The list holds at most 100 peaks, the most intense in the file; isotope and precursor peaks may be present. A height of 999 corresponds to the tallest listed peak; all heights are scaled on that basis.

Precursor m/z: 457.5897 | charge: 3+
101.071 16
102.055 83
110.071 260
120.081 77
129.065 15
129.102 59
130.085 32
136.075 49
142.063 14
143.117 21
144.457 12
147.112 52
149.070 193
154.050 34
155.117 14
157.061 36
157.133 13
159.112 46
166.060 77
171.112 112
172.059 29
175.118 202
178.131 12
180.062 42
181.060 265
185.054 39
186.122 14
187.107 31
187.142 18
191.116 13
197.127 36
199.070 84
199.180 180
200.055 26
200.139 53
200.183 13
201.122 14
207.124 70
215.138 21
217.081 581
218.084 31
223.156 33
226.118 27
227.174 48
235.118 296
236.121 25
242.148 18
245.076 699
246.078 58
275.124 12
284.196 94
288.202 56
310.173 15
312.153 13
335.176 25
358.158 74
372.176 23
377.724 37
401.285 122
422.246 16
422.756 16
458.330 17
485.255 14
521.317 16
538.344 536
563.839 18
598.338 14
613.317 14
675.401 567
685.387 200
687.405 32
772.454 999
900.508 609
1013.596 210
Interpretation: DELIGAPHHILR 0.99
Modifications: none
Chemical formula: C61H99N19O17
Calculated mass: 1369.7466 Da
Precursor error: +0.5 ppm
Matched intensity: 77%
Neutral mass: 1369.747 Da
Residues whose order the peaks leave open: D1-E2
Labelled peaks: 101.071 (internal-GA-28), 102.055 (immonium E), 110.071 (immonium H), 129.065 (internal-GA), 143.117 (internal-IG-28), 171.112 (internal-IG), 175.118 (y1), 199.180 (internal-LI-28), 200.183 (internal-LI-28 M+1), 207.124 (internal-PH-28), 217.081 (a2), 218.084 (a2 M+1), 226.118 (internal-GAP), 227.174 (internal-LI), 235.118 (internal-PH), 236.121 (internal-PH M+1), 242.148 (internal-IGA), 245.076 (b2), 246.078 (b2 M+1), 275.124 (internal-HH), 284.196 (internal-LIG), 288.202 (y2), 358.158 (b3), 372.176 (internal-PHH), 401.285 (y3), 422.246 (y7(2+)), 521.317 (y4-17), 538.344 (y4), 563.839 (y10(2+)), 675.401 (y5), 772.454 (y6), 900.508 (y8), 1013.596 (y9)

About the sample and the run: Digestion protease: trypsin. Acquired on Q Exactive. The peak lists were processed by MaxQuant, which moves fragments of known charge to their 1+ m/z.